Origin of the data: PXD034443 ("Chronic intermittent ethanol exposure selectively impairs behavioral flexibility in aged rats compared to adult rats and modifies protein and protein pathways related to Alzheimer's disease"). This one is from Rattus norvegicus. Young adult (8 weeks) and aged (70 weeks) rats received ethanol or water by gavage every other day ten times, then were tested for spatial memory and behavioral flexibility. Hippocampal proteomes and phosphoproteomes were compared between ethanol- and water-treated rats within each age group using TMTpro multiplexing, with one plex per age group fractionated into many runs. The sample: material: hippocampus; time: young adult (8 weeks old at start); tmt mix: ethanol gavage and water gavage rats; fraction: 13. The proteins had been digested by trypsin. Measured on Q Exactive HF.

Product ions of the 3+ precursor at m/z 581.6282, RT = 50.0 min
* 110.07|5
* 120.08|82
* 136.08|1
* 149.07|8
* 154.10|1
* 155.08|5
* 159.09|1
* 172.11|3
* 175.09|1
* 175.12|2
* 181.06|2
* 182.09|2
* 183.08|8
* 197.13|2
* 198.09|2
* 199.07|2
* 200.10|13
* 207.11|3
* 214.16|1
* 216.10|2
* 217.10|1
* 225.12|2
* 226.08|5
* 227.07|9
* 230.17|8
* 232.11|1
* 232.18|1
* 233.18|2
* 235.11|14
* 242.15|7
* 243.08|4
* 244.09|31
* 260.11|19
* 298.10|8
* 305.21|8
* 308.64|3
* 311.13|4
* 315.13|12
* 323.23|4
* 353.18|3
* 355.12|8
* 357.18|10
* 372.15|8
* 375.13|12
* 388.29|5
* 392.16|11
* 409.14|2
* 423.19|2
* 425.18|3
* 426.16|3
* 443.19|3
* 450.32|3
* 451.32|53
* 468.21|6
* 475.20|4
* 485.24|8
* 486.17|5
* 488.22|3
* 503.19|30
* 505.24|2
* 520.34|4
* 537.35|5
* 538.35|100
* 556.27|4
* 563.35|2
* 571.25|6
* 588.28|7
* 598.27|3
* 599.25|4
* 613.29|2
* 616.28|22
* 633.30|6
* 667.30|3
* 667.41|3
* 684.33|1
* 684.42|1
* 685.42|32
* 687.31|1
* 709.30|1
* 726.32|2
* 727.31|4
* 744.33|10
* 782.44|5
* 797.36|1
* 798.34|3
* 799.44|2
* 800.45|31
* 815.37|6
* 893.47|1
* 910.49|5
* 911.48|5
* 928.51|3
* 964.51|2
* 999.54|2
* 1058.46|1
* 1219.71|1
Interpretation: MQDQLQAQDFSK[TMTpro] - confident
Elemental formula: C68[13C]7H120N18[15N]2O25S
Theoretical neutral mass: 1741.8630 Da
Mass error: -0.1 ppm
Explained intensity: 77%
Bonds covered: 10 of 11
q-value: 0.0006
Organism: Rattus norvegicus
Assigned peaks: 451.32 y1, 538.35 y2, 685.42 y3, 800.45 y4, 928.51 y5, 999.54 y6, 260.11 b2, 375.13 b3, 503.19 b4, 616.28 b5, 744.33 b6, 815.37 b7, 1058.46 b9, 520.34 y2-H2O, 667.41 y3-H2O, 782.44 y4-H2O, 910.49 y5-H2O, 911.48 y5-NH3, 243.08 b2-NH3, 486.17 b4-NH3, 598.27 b5-H2O, 599.25 b5-NH3, 726.32 b6-H2O, 727.31 b6-NH3, 797.36 b7-H2O, 798.34 b7-NH3, 232.11 a2, 475.20 a4, 588.28 a5, 172.11 internal QA-CO, 200.10 internal QA, 207.11 internal FS-CO, 214.16 internal QL-CO, 216.10 internal QD-CO, 217.10 internal FS-H2O, 235.11 internal FS, 242.15 internal QL, 244.09 internal QD, 315.13 internal AQD, 357.18 internal DQL, 372.15 internal QDQ, 443.19 internal QAQD, 485.24 internal QDQL, 120.08 imm(F), 305.21 whole tag